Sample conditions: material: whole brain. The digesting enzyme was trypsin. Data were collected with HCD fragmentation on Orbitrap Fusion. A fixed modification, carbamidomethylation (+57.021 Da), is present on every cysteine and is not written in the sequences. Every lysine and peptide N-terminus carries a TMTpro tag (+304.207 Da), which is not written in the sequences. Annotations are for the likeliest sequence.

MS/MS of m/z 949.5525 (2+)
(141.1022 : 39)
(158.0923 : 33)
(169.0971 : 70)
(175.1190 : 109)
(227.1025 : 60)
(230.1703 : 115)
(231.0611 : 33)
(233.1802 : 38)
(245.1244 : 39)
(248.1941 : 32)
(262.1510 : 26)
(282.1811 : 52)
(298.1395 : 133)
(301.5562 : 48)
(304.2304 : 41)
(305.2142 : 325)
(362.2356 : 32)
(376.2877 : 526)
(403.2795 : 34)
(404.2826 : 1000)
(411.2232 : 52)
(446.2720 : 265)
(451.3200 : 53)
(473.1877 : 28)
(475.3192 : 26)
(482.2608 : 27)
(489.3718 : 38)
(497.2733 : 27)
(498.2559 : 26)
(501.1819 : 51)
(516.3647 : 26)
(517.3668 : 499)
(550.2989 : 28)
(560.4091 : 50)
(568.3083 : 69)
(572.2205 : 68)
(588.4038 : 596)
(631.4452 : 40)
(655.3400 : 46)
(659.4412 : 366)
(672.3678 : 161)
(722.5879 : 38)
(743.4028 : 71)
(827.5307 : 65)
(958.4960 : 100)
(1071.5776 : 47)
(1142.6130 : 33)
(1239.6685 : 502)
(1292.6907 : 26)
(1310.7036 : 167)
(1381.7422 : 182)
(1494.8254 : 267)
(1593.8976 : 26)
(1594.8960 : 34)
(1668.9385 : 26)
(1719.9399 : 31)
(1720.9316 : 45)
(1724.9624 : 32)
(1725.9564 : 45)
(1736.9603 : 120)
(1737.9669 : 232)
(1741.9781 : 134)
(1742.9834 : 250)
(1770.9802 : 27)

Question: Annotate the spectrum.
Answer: y1 +R 175.1190, y2 +S 262.1510, y4 +AL 446.2720, y6 +PE 672.3678, y7 +A 743.4028, y9 +SQ 958.4960, y10 +I 1071.5776, y11 +A 1142.6130, y12 +P 1239.6685, y13 +A 1310.7036, y14 +A 1381.7422, y15 +L 1494.8254, b1 +V 404.2826, b2 +L 517.3668, b3 +A 588.4038, b4 +A 659.4412, b6 +PA 827.5307, y1-NH3 158.0923, y2-NH3 245.1244, y6-NH3 655.3400, y13-H2O 1292.6907, a1 376.2877, a2 489.3718, a3 560.4091, a4 631.4452, int. AP-CO 141.1022, int. AP 169.0971, int. PE 227.1025, int. PAI 282.1811, int. APE 298.1395, int. PEAL 411.2232, int. PAISQ 497.2733, int. PEALS 498.2559, int. PAISQA 568.3083, cleaved tag 305.2142

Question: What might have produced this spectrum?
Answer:
1) VLAAPAISQAPEALSR (prob. 0.99)